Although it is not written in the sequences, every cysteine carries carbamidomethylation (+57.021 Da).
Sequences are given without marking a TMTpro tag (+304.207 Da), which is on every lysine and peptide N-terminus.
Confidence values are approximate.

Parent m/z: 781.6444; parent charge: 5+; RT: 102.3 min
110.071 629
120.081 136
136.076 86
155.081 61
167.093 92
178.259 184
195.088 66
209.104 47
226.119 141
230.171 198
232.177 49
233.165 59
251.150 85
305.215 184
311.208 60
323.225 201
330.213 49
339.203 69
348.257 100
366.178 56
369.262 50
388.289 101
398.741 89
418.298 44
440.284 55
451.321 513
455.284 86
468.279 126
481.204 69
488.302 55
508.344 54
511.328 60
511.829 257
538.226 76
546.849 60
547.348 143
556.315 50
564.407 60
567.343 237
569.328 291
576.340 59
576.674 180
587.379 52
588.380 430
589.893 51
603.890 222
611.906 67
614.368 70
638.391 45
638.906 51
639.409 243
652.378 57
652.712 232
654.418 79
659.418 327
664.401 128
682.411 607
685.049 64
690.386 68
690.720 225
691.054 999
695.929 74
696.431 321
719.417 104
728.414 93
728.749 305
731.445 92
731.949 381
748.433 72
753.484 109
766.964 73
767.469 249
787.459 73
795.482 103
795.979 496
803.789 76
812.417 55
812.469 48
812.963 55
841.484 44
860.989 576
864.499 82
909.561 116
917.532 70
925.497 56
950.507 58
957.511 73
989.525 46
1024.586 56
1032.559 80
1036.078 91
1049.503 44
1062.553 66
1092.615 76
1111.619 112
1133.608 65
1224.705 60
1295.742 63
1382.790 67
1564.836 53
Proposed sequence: KVADALANAAGHLDDLPGALSALSDLHAHK, almost certain, 99%
Modifications: only the fixed ones; Molecular formula: C154[13C]21H286N42[15N]6O51; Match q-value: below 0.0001
Matched peaks: 691.054 = b_15³⁺ | 110.071 = immonium H | 860.989 = y_14²⁺ | 451.321 = y_1 | 795.979 = b_11²⁺ | 588.380 = y_2 | 731.949 = b_9²⁺ | 659.418 = y_3 | 696.431 = b_8²⁺ | 728.749 = b_16³⁺ | 511.829 = b_4²⁺ | 767.469 = b_10²⁺ | 639.409 = b_7²⁺ | 652.712 = b_14³⁺ | 603.890 = b_6²⁺ | 305.215 = whole tag | 576.674 = b_12³⁺ | 547.348 = b_5²⁺ | 226.119 = int. PGA | 909.561 = y_5 | 1111.619 = y_7 | 167.093 = int. GH-CO | 1036.078 = b_15²⁺ | 398.741 = y_4²⁺ | 455.284 = y_5²⁺ | 251.150 = int. HL | 1032.559 = y_17²⁺ | 803.789 = b_19³⁺ | 1092.615 = b_16²⁺ | 787.459 = b_11-NH3²⁺ | 748.433 = y_11²⁺ | 917.532 = y_15²⁺ | 614.368 = b_13³⁺ | 339.203 = int. LPGA | 481.204 = int. HLDD | 195.088 = int. GH | 1295.742 = y_9 | 155.081 = int. PG | 1224.705 = y_8 | 366.178 = int. HLD | 1024.586 = y_6 | 369.262 = b_1²⁺ | 556.315 = y_7²⁺ | 330.213 = y_3²⁺ | 812.469 = y_13²⁺ | 209.104 = int. HA | 841.484 = b_20³⁺

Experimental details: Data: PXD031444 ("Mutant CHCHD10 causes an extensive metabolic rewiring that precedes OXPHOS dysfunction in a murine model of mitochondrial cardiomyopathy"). Taxonomy: Mus musculus. The sample: material: heart. Proteins were cut into peptides with trypsin. Spectra were acquired by HCD fragmentation; the instrument was Orbitrap Fusion Lumos.